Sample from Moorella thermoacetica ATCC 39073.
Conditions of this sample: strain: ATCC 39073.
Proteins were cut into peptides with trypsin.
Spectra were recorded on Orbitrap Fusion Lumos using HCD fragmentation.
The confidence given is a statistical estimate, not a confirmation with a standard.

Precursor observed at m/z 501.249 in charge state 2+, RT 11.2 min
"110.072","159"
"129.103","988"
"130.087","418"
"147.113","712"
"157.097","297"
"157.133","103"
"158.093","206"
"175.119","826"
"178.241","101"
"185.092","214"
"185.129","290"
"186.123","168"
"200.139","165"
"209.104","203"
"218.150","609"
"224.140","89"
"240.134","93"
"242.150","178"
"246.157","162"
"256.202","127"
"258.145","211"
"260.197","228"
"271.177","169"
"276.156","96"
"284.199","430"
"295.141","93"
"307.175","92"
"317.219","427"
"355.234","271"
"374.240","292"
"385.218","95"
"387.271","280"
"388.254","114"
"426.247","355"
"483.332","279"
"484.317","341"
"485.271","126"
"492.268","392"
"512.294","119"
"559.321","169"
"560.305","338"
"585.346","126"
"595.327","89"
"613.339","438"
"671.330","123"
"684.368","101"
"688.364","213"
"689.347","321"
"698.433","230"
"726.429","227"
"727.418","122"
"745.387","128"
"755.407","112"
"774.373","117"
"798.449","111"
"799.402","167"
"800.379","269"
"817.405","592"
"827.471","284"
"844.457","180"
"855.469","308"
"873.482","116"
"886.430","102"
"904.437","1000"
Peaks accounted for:
- y1+ +K, 147.113
- y2+ +I, 260.197
- y3+ +G, 317.219
- y4+ +G, 374.240
- y6+ +GE, 560.305
- y7+ +E, 689.347
- y8+ +Q, 817.405
- y9+ +S, 904.437
- b2+ +PS, 185.092
- y1-H2O+, 129.103
- y1-NH3+, 130.087
- y5-H2O+, 485.271
- y7-H2O+, 671.330
- y8-H2O+, 799.402
- y8-NH3+, 800.379
- y9-H2O+, 886.430
- b3-H2O+, 295.141
- a2+, 157.097
Suggested sequence: PSQEGEGGIK
Chance of being right: 99%
Other contenders: none
Modifications: none
Share of listed intensity explained: 41%
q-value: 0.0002
From protein: Uncharacterized protein (Moth_0641, Q2RKS0)
Residues: 159-168
Protein's organism: Moorella thermoacetica
Precursor neutral mass: 1000.483 Da
Order not fixed by the main ion series: G5-E6